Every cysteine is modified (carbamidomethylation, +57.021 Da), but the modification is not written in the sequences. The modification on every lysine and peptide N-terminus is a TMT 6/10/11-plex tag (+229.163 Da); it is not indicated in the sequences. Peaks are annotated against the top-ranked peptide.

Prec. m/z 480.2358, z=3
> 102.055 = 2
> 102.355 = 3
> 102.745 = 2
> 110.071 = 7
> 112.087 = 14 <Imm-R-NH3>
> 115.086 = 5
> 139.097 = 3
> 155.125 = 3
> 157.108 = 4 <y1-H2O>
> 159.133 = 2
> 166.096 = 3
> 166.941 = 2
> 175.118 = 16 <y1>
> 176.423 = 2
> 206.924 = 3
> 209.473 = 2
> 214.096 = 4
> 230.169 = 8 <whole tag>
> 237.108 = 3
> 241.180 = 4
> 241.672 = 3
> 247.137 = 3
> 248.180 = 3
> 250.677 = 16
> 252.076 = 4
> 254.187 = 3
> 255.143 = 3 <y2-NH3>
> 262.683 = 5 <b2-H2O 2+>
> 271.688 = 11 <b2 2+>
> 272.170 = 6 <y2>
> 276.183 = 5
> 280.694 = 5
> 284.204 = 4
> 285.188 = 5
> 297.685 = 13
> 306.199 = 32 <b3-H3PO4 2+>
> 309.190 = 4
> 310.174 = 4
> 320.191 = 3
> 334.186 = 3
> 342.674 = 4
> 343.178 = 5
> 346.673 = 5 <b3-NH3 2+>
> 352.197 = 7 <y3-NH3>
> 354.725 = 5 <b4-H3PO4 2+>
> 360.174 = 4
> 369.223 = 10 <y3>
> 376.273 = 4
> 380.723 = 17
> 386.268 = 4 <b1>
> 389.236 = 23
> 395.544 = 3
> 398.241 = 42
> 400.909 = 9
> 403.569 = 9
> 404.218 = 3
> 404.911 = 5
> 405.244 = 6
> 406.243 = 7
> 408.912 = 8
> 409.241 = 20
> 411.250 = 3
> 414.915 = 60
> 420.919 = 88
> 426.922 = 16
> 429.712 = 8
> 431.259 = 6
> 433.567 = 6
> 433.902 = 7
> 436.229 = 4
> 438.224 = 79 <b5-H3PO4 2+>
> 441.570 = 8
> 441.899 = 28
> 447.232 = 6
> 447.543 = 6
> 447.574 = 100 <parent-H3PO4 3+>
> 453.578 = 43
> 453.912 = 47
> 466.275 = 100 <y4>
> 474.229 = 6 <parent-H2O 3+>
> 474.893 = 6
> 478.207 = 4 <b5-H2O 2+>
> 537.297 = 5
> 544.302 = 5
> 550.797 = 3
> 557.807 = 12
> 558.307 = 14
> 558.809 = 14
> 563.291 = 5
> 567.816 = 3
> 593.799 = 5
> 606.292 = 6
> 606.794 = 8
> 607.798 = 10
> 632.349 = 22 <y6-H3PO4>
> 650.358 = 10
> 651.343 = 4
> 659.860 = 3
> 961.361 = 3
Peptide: RRS[+79.9663]PS[+79.9663]PPPR, probability 99%
Formula: C52[13C]4H98N19[15N]O20P2; Calculated mass: 1437.6846 Da; Mass error: +0.7 ppm; Backbone bonds with an ion: 6 of 8; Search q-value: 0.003; Source protein: Serine/arginine repetitive matrix protein 1 (srrm1, E7F1X7); Precursor neutral mass: 1437.686 Da; Order not shown by the fragments: S3-S5

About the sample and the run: The sample derives from Danio rerio. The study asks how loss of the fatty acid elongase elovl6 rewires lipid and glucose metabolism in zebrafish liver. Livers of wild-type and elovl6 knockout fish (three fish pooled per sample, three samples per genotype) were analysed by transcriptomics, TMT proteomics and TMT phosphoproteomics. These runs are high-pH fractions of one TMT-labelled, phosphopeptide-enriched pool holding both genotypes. Sample details: material: liver; extract: IMAC phosphopeptide enrichment; tmt mix: wild type and elovl6 knockout livers. Proteins were subjected to digestion with trypsin. Tandem mass spectra were obtained on Q Exactive Plus by means of HCD fragmentation.